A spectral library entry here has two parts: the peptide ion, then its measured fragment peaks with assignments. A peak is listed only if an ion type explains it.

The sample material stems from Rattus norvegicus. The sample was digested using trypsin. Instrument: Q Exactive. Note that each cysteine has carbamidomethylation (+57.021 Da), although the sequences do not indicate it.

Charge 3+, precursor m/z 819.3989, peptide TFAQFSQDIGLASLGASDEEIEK
mz:171.113 int:0.04 internal-IG
mz:173.128 int:0.05 internal-SL-CO
mz:200.102 int:0.03 internal-AQ
mz:201.123 int:0.04 internal-SL
mz:221.128 int:0.21 a2
mz:242.150 int:0.04 internal-GLA
mz:249.123 int:0.14 b2
mz:258.145 int:0.08 y2-H2O
mz:276.157 int:0.05 y2
mz:320.160 int:0.06 b3
mz:329.182 int:0.03 internal-GLAS
mz:331.124 int:0.05 internal-SQD
mz:347.173 int:0.03 internal-FAQ
mz:374.119 int:0.03 internal-DEE
mz:389.239 int:0.07 y3
mz:448.218 int:0.09 b4
mz:461.149 int:0.04 internal-SDEE
mz:478.193 int:0.03 internal-FSQD
mz:500.274 int:0.04 y4-H2O
mz:518.281 int:0.08 y4
mz:595.285 int:0.11 b5
mz:629.312 int:0.03 y5-H2O
mz:647.324 int:0.09 y5
mz:682.321 int:0.02 b6
mz:762.348 int:0.10 y6
mz:810.378 int:0.03 b7
mz:849.381 int:0.25 y7
mz:907.397 int:0.06 b8-H2O
mz:920.420 int:0.18 y8
mz:925.402 int:0.17 b8
mz:959.433 int:0.04 y9-H2O
mz:977.440 int:1.00 y9
mz:1020.485 int:0.04 b9-H2O
mz:1038.488 int:0.09 b9
mz:1077.503 int:0.15 b10-H2O
mz:1090.520 int:0.13 y10
mz:1095.508 int:0.40 b10
mz:1177.558 int:0.23 y11
mz:1190.586 int:0.03 b11-H2O
mz:1208.582 int:0.07 b11
mz:1230.574 int:0.03 y12-H2O
mz:1248.596 int:0.11 y12
mz:1418.701 int:0.06 y14
P(correct): 99%

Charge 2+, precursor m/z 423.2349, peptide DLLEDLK
mz:84.081 int:0.04 imm(K-NH3)
mz:86.097 int:0.50 imm(L/I)
mz:88.040 int:0.04 a1
mz:129.102 int:0.10 y1-H2O
mz:130.087 int:0.04 y1-NH3
mz:147.113 int:0.12 y1
mz:201.123 int:1.00 a2
mz:215.139 int:0.02 internal-LE-CO
mz:229.118 int:0.17 b2
mz:242.186 int:0.02 y2-H2O
mz:243.134 int:0.04 internal-LE
mz:245.077 int:0.03 internal-ED
mz:260.197 int:0.26 y2
mz:309.179 int:0.01 y5++
mz:342.201 int:0.01 b3
mz:358.161 int:0.24 internal-LED
mz:375.223 int:0.10 y3
mz:443.249 int:0.03 a4
mz:471.245 int:0.02 b4
mz:486.255 int:0.06 y4-H2O
mz:504.267 int:0.15 y4
mz:617.350 int:0.44 y5
P(correct): 98%